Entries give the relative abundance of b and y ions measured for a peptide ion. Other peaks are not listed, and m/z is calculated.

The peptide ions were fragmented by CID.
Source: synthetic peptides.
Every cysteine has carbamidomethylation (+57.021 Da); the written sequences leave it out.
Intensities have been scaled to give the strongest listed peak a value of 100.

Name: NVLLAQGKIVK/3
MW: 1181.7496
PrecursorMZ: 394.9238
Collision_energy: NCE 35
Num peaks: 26
147.113 1 y1
180.136 1 y3++
214.119 10 b2
244.184 1 y4++
246.181 1 y2
272.694 1 y5++
327.203 2 b3
336.724 1 y6++
359.265 1 y3
372.242 2 y7++
428.784 10 y8++
440.287 1 b4
469.295 1 b9++
485.326 100 y9++
487.360 1 y4
511.324 1 b5
518.829 1 b10++
534.861 2 y10++
544.382 1 y5
639.382 1 b6
672.440 1 y6
696.404 1 b7
743.477 1 y7
824.499 1 b8
856.561 1 y8
937.583 1 b9

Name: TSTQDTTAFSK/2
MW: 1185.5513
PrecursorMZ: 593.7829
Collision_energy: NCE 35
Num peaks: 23
189.087 4 b2
234.145 19 y2
277.153 1 y5++
290.135 1 b3
381.213 27 y3
385.190 1 y7++
418.193 6 b4
449.219 5 y8++
452.250 15 y4
499.743 100 y9++
533.220 15 b5
543.259 11 y10++
553.298 31 y5
634.268 5 b6
654.346 34 y6
735.316 4 b7
769.373 59 y7
806.353 9 b8
897.431 40 y8
953.421 18 b9
998.479 42 y9
1040.453 14 b10
1085.511 3 y10

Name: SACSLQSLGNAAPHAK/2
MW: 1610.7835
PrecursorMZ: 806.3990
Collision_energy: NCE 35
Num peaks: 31
319.107 8 b3
355.209 13 y3
383.204 2 y8++
406.139 11 b4
452.262 76 y4
483.262 9 y10++
519.223 15 b5
523.299 34 y5
547.291 9 y11++
594.336 20 y6
603.833 10 y12++
647.282 7 b6
647.349 7 y13++
697.828 28 b14++
708.379 20 y7
727.364 54 y14++
733.346 29 b15++
734.314 18 b7
765.400 100 y8
847.398 12 b8
878.484 22 y9
965.516 51 y10
1018.462 15 b10
1089.499 19 b11
1093.575 36 y11
1160.536 93 b12
1206.659 9 y12
1257.589 3 b13
1293.691 13 y13
1394.648 7 b14
1465.685 18 b15

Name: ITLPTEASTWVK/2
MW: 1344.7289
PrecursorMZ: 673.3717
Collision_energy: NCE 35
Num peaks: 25
215.139 4 b2
246.181 1 y2
328.223 1 b3
346.192 1 y6++
425.276 1 b4
432.261 2 y3
461.237 1 y8++
509.764 50 y9++
526.324 1 b5
533.308 2 y4
566.306 71 y10++
616.830 1 y11++
620.340 6 y5
655.366 8 b6
691.377 8 y6
726.403 2 b7
813.435 1 b8
820.420 4 y7
914.483 1 b9
921.468 5 y8
1018.520 100 y9
1100.562 1 b10
1131.604 14 y10
1199.631 7 b11
1232.652 1 y11

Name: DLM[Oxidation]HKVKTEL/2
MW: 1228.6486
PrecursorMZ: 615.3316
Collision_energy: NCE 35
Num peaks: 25
229.118 3 b2
261.145 3 y2
295.181 1 y5++
321.157 1 b5++
359.229 3 y6++
362.192 8 y3
370.692 1 b6++
376.154 4 b3
427.758 10 y7++
434.739 18 b7++
485.263 16 b8++
490.287 25 y4
501.276 35 y8++
513.213 12 b4
549.784 100 b9++
557.818 95 y9++
589.356 23 y5
641.308 17 b5
717.451 19 y6
740.376 24 b6
854.509 29 y7
868.471 24 b7
969.519 5 b8
1001.545 3 y8
1098.561 1 b9